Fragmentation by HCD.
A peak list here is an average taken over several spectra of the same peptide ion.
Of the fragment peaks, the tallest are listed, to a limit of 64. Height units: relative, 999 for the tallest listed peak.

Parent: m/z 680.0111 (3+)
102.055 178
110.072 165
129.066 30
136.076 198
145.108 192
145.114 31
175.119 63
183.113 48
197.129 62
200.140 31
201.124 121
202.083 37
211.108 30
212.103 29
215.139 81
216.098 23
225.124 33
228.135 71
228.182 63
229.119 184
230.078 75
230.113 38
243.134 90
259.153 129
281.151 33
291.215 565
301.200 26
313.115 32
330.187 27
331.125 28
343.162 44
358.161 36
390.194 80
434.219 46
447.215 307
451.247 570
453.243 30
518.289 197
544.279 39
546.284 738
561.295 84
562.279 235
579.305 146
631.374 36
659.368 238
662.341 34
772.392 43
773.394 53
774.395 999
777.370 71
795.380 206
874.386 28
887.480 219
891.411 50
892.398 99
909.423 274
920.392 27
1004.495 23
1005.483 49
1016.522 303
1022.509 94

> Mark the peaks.
774.395 -> b6 | 546.284 -> b4 | 451.247 -> y2 | 291.215 -> y1 | 447.215 -> b3 | 1016.522 -> b8 | 909.423 -> y6 | 659.368 -> b5 | 562.279 -> y3-NH3 | 887.480 -> b7 | 795.380 -> y5 | 518.289 -> a4 | 145.108 -> intact tag | 229.119 -> int(LD) | 102.055 -> E immonium | 579.305 -> y3 | 259.153 -> b1 | 201.124 -> int(LD-CO) | 892.398 -> y6-NH3 | 1022.509 -> y7 | 243.134 -> int(LE) | 561.295 -> y3-H2O | 215.139 -> int(LE-CO) | 390.194 -> b2 | 230.078 -> int(ND) | 777.370 -> y5-H2O | 228.135 -> int(LN) | 891.411 -> y6-H2O | 1005.483 -> y7-NH3 | 434.219 -> y2-NH3 | 343.162 -> int(LND) | 230.113 -> int(TQ) | 202.083 -> int(ND-CO) | 358.161 -> int(DLE) | 631.374 -> a5 | 662.341 -> y4-H2O | 225.124 -> int(LE-H2O) | 313.115 -> int(NDT-H2O) | 200.140 -> int(LN-CO) | 212.103 -> int(TQ-H2O) | 331.125 -> int(NDT) | 1004.495 -> y7-H2O

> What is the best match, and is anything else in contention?
(+144.10)-NMGVLDLELNDTQC(+57.02)K(+144.10)
ID confidence: very high

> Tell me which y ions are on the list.
y1, y2, y3, y5, y6 and y7.

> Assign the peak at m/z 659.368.
m/z 659.368 is labelled b5, which refers to the first 5 residues (NMGVL), charge 1+.